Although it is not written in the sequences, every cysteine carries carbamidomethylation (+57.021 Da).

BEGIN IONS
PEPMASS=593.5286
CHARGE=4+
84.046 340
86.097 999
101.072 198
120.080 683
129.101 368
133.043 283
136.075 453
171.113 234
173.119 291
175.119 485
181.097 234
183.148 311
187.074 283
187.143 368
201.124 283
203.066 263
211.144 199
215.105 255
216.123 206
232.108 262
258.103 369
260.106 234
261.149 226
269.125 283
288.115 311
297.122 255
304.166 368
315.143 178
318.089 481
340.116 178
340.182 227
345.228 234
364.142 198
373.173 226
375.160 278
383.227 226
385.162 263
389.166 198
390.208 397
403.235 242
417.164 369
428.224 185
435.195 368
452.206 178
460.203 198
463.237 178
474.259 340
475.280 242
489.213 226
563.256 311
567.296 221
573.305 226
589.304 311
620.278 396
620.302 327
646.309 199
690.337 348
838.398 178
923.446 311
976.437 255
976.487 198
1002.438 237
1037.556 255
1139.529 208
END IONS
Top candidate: TLCVVQEGFPTYGGLEGGAMER
Chance of being right: 0.90
Runners-up: none in contention
Modified residues: only the fixed ones | Formula: C102H159N27O34S2 | Theoretical neutral mass: 2370.0984 Da | Intensity explained: 34% | Bond coverage: 9 of 21 | Source protein: Tryptophanase (tnaA, Q8XB34) | Residues: 296-317 | Protein's organism: Escherichia coli
Annotated peaks:
mz,ion
86.097,immonium L/I
101.072,immonium Q
120.080,immonium F
133.043,immonium C(cam)
136.075,immonium Y
175.119,y1
187.143,a2
260.106,internal-GAM
304.166,y2
375.160,y7^2
435.195,y3
489.213,y4-17
563.256,y5
573.305,b5
620.278,y6
976.437,y10
1139.529,y11

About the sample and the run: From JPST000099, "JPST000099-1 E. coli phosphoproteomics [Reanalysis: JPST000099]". Organism of origin: Escherichia coli. Conditions of this sample: extract: phosphopeptide enrichment. Proteins were proteolysed with trypsin. Spectrometer: TripleTOF 5600.